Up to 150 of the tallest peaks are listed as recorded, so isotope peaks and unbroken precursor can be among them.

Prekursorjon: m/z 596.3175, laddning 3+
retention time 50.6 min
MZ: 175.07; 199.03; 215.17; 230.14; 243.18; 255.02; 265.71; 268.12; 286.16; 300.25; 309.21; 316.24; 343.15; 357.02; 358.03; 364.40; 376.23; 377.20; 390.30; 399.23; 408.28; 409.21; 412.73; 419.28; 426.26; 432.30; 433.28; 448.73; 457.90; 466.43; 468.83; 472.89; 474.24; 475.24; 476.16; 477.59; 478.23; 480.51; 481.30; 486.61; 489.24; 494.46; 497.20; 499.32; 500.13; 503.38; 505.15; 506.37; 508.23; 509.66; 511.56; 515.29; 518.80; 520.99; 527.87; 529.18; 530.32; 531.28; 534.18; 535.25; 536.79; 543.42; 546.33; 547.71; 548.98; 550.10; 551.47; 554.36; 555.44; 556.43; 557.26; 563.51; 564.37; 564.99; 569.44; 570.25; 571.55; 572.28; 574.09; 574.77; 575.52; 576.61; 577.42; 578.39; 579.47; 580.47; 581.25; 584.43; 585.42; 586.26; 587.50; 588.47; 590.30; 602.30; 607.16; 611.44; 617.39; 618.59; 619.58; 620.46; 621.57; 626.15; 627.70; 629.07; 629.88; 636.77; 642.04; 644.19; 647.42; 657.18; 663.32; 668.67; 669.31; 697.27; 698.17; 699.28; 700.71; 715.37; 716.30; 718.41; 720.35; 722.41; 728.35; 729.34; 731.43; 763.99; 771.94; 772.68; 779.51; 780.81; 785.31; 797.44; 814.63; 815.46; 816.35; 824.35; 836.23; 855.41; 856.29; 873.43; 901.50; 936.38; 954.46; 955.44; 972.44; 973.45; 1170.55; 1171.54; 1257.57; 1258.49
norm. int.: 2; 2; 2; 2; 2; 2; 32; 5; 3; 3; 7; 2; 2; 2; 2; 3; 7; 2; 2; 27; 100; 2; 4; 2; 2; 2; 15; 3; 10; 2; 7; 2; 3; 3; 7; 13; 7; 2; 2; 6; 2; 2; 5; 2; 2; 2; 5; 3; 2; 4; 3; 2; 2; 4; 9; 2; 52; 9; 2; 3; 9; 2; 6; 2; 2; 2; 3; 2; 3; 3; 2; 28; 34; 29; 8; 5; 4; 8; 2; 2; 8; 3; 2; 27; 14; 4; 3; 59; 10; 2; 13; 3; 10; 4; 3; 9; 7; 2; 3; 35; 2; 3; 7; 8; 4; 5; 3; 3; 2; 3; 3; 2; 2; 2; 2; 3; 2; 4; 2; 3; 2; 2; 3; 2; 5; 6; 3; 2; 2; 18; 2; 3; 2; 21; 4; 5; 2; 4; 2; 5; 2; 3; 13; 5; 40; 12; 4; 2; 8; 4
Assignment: ELSGGAEAGTVPTSPGK[TMT6plex]
Certainty: 0.99
Modifications: a TMT 6/10/11-plex tag on K17
Formula: C73[13C]4H128N19[15N]O28
Calculated monoisotopic mass: 1785.9311 Da
Precursor error: -0.3 ppm
Intensity explained: 45%
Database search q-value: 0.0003
Interpreted peaks:
| m/z | ion |
|---|---|
| 265.71 | y3++ |
| 376.23 | y1+ |
| 408.28 | y6++ |
| 433.28 | y2+ |
| 457.90 | y7++ |
| 477.59 | b11-H2O++ |
| 515.29 | b6+ |
| 527.87 | y9-H2O++ |
| 530.32 | y3+ |
| 531.28 | y3+ isotope |
| 536.79 | y9++ |
| 563.51 | y10-H2O++ |
| 590.30 | precursor-H2O+++ |
| 617.39 | y4+ |
| 620.46 | b14-H2O++ |
| 644.19 | b7+ |
| 715.37 | b8+ |
| 716.30 | b8+ isotope |
| 718.41 | y5+ |
| 815.46 | y6+ |
| 816.35 | y6+ isotope |
| 873.43 | b10+ |
| 954.46 | b11-H2O+ |
| 955.44 | b11-H2O+ isotope |
| 972.44 | b11+ |
| 973.45 | b11+ isotope |
| 1170.55 | b13+ |
| 1171.54 | b13+ isotope |
| 1257.57 | b14+ |
| 1258.49 | b14+ isotope |

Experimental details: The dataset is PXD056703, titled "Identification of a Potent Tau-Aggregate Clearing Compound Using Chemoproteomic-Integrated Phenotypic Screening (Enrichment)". The sample was prepared from Homo sapiens. Sample details: strain: SH-SY5Y; material: cell lysate; extract: streptavidin enrichment of probe-labelled proteins. The sample was digested using trypsin. Mass spectrometer Orbitrap Fusion Lumos, fragmentation CID. Fragment masses are of low resolution, good to about 0.5 m/z.